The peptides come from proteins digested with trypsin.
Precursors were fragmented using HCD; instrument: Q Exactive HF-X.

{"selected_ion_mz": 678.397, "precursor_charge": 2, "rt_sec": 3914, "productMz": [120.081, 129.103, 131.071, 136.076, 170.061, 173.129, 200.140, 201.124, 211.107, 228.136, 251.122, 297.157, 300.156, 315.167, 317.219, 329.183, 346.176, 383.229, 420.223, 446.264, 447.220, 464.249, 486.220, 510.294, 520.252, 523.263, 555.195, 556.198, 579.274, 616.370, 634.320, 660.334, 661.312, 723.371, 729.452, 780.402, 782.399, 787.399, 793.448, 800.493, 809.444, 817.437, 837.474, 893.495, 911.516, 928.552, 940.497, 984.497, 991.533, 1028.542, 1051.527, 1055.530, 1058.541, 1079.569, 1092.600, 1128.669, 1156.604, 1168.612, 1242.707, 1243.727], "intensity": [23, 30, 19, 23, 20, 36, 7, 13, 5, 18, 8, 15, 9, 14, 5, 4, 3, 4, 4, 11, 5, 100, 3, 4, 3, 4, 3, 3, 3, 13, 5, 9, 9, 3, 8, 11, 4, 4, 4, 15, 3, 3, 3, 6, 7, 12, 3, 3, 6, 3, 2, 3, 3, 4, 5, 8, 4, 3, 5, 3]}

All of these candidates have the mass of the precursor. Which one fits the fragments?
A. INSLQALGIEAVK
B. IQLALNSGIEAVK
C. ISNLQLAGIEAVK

A

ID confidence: near certain, 99%
Identified fragments: y(1)-H2O (129.103); a(2) (200.140); b(2)-NH3 (211.107); b(2) (228.136); b(3)-H2O (297.157); internal-GIE (300.156); b(3) (315.167); y(3) (317.219); internal-SLQ (329.183); y(4) (446.264); y(6) (616.370); y(7) (729.452); y(8) (800.493); y(9)-NH3 (911.516); y(9) (928.552); b(11)-H2O (1092.600); y(11) (1128.669); y(12) (1242.707)